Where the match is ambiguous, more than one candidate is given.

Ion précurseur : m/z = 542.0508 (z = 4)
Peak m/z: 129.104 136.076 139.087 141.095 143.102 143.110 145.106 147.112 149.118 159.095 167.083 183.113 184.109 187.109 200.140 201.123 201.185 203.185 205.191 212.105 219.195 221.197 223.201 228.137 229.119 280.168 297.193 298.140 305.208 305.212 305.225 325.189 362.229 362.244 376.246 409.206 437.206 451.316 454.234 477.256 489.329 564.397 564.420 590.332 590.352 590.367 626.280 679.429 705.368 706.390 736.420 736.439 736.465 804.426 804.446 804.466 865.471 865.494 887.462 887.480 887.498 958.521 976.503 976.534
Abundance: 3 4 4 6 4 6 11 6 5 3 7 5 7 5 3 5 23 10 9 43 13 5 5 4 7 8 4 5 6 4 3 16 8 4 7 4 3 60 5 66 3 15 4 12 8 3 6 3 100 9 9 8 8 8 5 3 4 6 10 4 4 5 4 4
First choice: (+304.21)-GDLDVTAPNLEGDLK(+304.21)
Conf.: confident, 99%
Alternative assignments: -
Modified residues: an iTRAQ 8-plex tag on the N-terminus and an iTRAQ 8-plex tag on K15 | Monoisotopic mass: 2164.1837 Da | Error: -4.4 ppm | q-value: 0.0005 | Organism: Felis catus | Measured neutral mass: 2164.174 Da | Stretches of unproven order: T6-A7, P8-L10
Interpreted peaks: 183.11 int(VT-H2O); 201.12 int(VT); 229.12 int(DL); 305.21 cleaved tag; 362.23 b_1; 451.32 y_1; 477.26 b_2; 564.40 y_2; 590.35 b_3; 679.43 y_3; 705.37 b_4; 736.44 y_4; 804.45 b_5; 865.49 y_5; 887.48 b_6-H2O; 958.52 b_7-H2O; 976.53 b_7

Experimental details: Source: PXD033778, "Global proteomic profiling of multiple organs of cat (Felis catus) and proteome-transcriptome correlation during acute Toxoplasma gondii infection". Source organism: Felis catus. Experimental condition: time: 7 days post-infection. Proteins were proteolysed with trypsin. Tandem mass spectra were obtained on TripleTOF 5600.